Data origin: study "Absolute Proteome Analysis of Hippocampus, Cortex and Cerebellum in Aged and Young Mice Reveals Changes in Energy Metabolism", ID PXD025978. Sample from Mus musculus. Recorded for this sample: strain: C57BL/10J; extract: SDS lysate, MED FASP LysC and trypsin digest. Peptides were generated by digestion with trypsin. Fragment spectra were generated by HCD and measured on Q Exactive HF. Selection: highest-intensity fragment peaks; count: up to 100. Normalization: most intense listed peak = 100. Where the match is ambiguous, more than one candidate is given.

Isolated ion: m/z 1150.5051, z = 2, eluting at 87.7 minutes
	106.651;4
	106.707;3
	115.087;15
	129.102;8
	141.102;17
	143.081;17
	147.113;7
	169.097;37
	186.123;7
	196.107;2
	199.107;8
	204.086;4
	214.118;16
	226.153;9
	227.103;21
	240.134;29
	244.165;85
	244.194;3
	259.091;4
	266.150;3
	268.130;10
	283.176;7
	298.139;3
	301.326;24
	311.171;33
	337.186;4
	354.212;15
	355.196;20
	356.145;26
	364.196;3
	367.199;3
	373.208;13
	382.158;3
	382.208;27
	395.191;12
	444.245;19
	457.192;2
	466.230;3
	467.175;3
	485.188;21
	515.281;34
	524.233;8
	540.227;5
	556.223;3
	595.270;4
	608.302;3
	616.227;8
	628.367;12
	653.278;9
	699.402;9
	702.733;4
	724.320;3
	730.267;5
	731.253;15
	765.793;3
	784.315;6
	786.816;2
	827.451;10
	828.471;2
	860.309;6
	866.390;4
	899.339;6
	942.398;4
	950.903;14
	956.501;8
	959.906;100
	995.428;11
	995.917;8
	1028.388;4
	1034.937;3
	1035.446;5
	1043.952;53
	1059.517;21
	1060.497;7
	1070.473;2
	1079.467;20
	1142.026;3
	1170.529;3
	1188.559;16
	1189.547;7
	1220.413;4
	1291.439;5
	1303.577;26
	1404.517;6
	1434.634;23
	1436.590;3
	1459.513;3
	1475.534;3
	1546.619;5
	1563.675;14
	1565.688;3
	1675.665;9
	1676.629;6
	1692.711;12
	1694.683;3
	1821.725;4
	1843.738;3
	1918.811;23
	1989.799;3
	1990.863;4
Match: AAAPAPEEEMDECEQALAAEPK
Certainty: almost certain
Could also be: none found
Formula: C95H150N24O38S2 | Mass error: -1.2 ppm | Intensity explained: 82% | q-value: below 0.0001 | Species: Mus musculus | Residues whose order the peaks leave open: P6-E7, E14-Q15
Fragment ions: 115.087 [a2]; 129.102 [y1-H2O]; 141.102 [int AP-CO]; 143.081 [b2]; 147.113 [y1]; 169.097 [int AP]; 186.123 [a3]; 196.107 [b3-H2O]; 199.107 [int PE-CO]; 214.118 [b3]; 226.153 [y2-H2O]; 227.103 [int PE]; 240.134 [int AAP]; 244.165 [y2]; 259.091 [int EE]; 266.150 [int PAP]; 283.176 [a4]; 298.139 [int APE]; 311.171 [b4]; 337.186 [int APAP]; 354.212 [a5]; 355.196 [y3-H2O]; 356.145 [int PEE]; 364.196 [b5-H2O]; 373.208 [y3]; 382.208 [b5]; 395.191 [int PAPE]; 444.245 [y4]; 485.188 [int PEEE]; 515.281 [y5]; 524.233 [int PAPEE]; 608.302 [b7]; 616.227 [int PEEEM]; 628.367 [y6]; 653.278 [int PAPEEE]; 699.402 [y7]; 731.253 [int PEEEMD]; 866.390 [b9]; 950.903 [y17-H2O^2]; 956.501 [y9]; 959.906 [y17^2]; 995.428 [y18^2]; 1034.937 [y19-H2O^2]; 1035.446 [y19-NH3^2]; 1043.952 [y19^2]; 1059.517 [y10]; 1070.473 [y20-H2O^2]; 1079.467 [y20^2]; 1188.559 [y11]; 1303.577 [y12]; 1434.634 [y13]; 1563.675 [y14]; 1675.665 [y15-NH3]; 1692.711 [y15]; 1918.811 [y17]